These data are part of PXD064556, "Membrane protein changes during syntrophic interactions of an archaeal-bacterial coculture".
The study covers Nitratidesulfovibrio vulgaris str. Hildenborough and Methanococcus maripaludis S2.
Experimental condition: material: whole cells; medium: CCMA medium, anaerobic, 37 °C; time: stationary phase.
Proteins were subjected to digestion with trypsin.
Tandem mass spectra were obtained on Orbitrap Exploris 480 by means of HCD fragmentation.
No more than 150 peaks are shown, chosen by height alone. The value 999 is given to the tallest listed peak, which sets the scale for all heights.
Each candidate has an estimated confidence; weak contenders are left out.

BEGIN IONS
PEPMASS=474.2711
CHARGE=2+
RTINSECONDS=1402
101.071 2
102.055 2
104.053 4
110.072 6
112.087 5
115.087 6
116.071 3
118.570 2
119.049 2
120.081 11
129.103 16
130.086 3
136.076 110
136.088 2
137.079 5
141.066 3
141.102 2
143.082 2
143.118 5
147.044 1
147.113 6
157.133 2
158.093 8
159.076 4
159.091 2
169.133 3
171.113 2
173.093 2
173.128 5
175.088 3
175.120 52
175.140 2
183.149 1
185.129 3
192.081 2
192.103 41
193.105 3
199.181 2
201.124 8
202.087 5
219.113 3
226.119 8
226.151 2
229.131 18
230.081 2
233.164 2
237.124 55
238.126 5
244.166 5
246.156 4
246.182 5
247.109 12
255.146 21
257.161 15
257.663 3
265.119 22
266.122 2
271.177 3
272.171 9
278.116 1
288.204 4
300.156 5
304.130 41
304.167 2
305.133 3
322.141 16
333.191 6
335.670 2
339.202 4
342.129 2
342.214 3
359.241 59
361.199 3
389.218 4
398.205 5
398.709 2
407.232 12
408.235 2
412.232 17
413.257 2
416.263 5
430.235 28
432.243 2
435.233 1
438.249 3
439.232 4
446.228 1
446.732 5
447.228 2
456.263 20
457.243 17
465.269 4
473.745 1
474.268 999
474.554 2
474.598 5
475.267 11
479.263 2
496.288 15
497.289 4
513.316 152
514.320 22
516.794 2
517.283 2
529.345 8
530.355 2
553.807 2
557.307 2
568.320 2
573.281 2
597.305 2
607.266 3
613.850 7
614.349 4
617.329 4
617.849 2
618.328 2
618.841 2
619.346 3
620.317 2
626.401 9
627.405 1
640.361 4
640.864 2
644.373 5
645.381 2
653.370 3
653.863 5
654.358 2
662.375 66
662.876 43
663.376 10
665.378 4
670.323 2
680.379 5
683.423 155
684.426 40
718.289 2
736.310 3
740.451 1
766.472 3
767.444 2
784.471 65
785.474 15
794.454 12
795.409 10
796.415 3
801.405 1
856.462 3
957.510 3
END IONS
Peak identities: y1 175.120, y2 288.204, y3 416.263, y4 513.316, y4(2+) 257.161, y5 626.401, y6 683.423, y6(2+) 342.214, y7 784.471, b2 265.119, b3 322.141, y1-17 158.093, y2-17 271.177, y4-17 496.288, y7-17 767.444, b2-18 247.109, b3-18 304.130, a2 237.124, prec-18(2+) 465.269, prec(2+) 474.268, internal TG-18 141.066, internal GL-28 143.118, internal TG 159.076, internal GL 171.113, internal PQ 226.119, internal LPQ 339.202, imm. Q 101.071, imm. R-17 112.087, imm. Y 136.076, imm. Y M+1 137.079, a2 M+1 238.126, y4(2+) M+1 257.663, b2 M+1 266.122, b3-18 M+1 305.133, y4-17 M+1 497.289, y4 M+1 514.320, y5 M+1 627.405, y6 M+1 684.426, y7 M+1 785.474
Top hit: YTGLPQIR
Estimated probability: 99%
Could also be: none
Formula: C43H70N12O12
Protein's organism: Nitratidesulfovibrio vulgaris
Observed mass: 946.528 Da